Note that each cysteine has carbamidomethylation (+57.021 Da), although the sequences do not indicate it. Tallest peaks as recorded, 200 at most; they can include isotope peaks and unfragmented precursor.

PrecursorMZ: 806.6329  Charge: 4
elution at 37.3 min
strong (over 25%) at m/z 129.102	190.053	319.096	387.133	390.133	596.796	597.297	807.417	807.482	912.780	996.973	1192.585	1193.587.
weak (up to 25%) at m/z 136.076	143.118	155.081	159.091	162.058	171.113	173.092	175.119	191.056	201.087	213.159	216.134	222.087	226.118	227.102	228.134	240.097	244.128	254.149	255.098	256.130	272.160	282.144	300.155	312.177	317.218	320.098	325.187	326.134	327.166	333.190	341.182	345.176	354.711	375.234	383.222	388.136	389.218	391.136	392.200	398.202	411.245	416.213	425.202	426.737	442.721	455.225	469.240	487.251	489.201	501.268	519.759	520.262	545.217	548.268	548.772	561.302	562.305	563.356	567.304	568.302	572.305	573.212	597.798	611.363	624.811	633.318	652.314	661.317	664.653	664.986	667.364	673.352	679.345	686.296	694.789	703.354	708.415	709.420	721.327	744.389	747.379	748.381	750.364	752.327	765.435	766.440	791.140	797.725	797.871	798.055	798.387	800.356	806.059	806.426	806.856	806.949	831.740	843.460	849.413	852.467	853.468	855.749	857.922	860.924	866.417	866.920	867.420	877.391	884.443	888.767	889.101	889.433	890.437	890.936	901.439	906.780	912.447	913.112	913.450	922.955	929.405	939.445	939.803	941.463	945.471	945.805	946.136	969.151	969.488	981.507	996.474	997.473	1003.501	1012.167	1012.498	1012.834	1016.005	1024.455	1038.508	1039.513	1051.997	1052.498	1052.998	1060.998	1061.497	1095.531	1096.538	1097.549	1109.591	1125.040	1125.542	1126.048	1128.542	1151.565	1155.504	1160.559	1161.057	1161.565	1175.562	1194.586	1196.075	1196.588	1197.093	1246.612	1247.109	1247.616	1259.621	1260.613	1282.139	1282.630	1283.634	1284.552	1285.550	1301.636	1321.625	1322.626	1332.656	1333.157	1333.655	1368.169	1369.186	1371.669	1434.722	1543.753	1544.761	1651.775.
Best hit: [+42.0106]-M[+15.9949]EAVATATAAKEPDKGCIEPGPGHWGELSR
Conf.: 99%
Cleavages seen: 24 of 29 | Precursor neutral mass: 3222.502 Da
Annotated peaks:
m/z 175.119: y1
m/z 375.234: y3
m/z 561.302: y5
m/z 747.379: y6
m/z 884.443: y7
m/z 442.721: y7^2
m/z 941.463: y8
m/z 1038.508: y9
m/z 519.759: y9^2
m/z 1095.531: y10
m/z 548.268: y10^2
m/z 1192.585: y11
m/z 596.796: y11^2
m/z 398.202: y11^3
m/z 1321.625: y12
m/z 661.317: y12^2
m/z 1434.722: y13
m/z 797.871: y14^2
m/z 1651.775: y15
m/z 996.474: y18^2
m/z 664.653: y18^3
m/z 1060.998: y19^2
m/z 1125.040: y20^2
m/z 750.364: y20^3
m/z 1160.559: y21^2
m/z 1196.075: y22^2
m/z 797.725: y22^3
m/z 1246.612: y23^2
m/z 1332.656: y25^2
m/z 888.767: y25^3
m/z 1368.169: y26^2
m/z 912.447: y26^3
m/z 945.471: y27^3
m/z 969.151: y28^3
m/z 1012.167: y29^3
m/z 190.053: b1
m/z 319.096: b2
m/z 390.133: b3
m/z 489.201: b4
m/z 487.251: y4-17
m/z 244.128: y4-17^2
m/z 866.417: y7-18
m/z 1175.562: y11-17
m/z 652.314: y12-18^2
m/z 939.445: y17-17^2
m/z 1051.997: y19-18^2
m/z 1151.565: y21-18^2
m/z 255.098: b2-64
m/z 326.134: b3-64
m/z 425.202: b4-64
m/z 162.058: a1
m/z 143.118: internal AV-28
m/z 155.081: internal PG
m/z 171.113: internal AV
m/z 173.092: internal AT
m/z 201.087: internal EA
m/z 227.102: internal EP
m/z 254.149: internal VAT-18
m/z 272.160: internal VAT
m/z 282.144: internal EAV-18
m/z 300.155: internal EAV
m/z 341.182: internal PDK
m/z 345.176: internal ATAT
m/z 159.091: immonium W
m/z 191.056: b1 13C
m/z 320.098: b2 13C
m/z 391.136: b3 13C
m/z 520.262: y9^2 13C
m/z 562.305: y5 13C
m/z 597.297: y11^2 13C
m/z 597.798: y11^2 13C2
m/z 664.986: y18^3 13C
m/z 748.381: y6 13C
m/z 798.055: y22^3 13C
m/z 798.387: y22^3 13C2
m/z 867.420: y7-18 13C
m/z 889.101: y25^3 13C
m/z 889.433: y25^3 13C2
m/z 912.780: y26^3 13C
m/z 913.112: y26^3 13C2
m/z 913.450: y26^3 13C3
m/z 945.805: y27^3 13C
m/z 946.136: y27^3 13C2
m/z 969.488: y28^3 13C
m/z 996.973: y18^2 13C
m/z 997.473: y18^2 13C2
m/z 1012.498: y29^3 13C
m/z 1012.834: y29^3 13C2
m/z 1039.513: y9 13C
m/z 1052.498: y19-18^2 13C
m/z 1052.998: y19-18^2 13C2
m/z 1061.497: y19^2 13C
m/z 1096.538: y10 13C
m/z 1097.549: y10 13C2
m/z 1125.542: y20^2 13C
m/z 1126.048: y20^2 13C2
m/z 1161.057: y21^2 13C
m/z 1161.565: y21^2 13C2
m/z 1193.587: y11 13C
m/z 1194.586: y11 13C2
m/z 1247.109: y23^2 13C
m/z 1247.616: y23^2 13C2
m/z 1322.626: y12 13C
m/z 1333.157: y25^2 13C
m/z 1333.655: y25^2 13C2

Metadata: Biological source: Homo sapiens. Experimental condition: clinical group: histologically normal; time: fetal; material: heart; extract: basic reversed-phase peptide fractionation; method: basic reversed-phase fractionation, LTQ Orbitrap Elite; fraction: 15. Digestion protease: trypsin. Acquired with HCD fragmentation.